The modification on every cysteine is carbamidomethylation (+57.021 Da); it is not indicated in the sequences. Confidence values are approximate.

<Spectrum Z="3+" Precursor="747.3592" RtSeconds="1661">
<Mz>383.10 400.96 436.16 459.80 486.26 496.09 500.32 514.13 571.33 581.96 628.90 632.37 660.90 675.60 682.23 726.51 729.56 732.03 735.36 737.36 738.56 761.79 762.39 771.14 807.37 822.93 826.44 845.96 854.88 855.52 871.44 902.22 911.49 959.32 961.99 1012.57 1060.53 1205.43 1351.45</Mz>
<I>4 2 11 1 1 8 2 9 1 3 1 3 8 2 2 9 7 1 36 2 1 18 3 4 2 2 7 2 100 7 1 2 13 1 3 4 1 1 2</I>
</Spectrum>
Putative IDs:
  ESTTLGEAMGTYQPM(+15.99)IPNRK - very high, 98%
PTMs: oxidation on M15
Chemical formula: C94H154N26O33S2
Calculated monoisotopic mass: 2239.0613 Da
Matched intensity: 68%
Bond coverage: 12 of 19
Order taken from the database: E1-S2, P14-K20
Fragment annotation:
436.16  y7^2
500.32  y8^2
514.13  y4 or b5-18
581.96  y9^2
632.37  y10^2
660.90  y11^2
675.60  y18^3
726.51  y12^2
761.79  y13^2
826.44  y14^2
845.96  y15-18^2
854.88  y15^2
911.49  y16^2
961.99  y17^2
1012.57  y18^2

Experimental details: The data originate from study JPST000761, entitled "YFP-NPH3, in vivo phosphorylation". The material is from Arabidopsis thaliana. Sample conditions: genotype: transgenic YFP-NPH3; extract: GFP-Trap immunoprecipitate. Proteins were subjected to digestion with trypsin. Acquired on LTQ Orbitrap with CID. Fragment masses are of low resolution, good to about 0.5 m/z.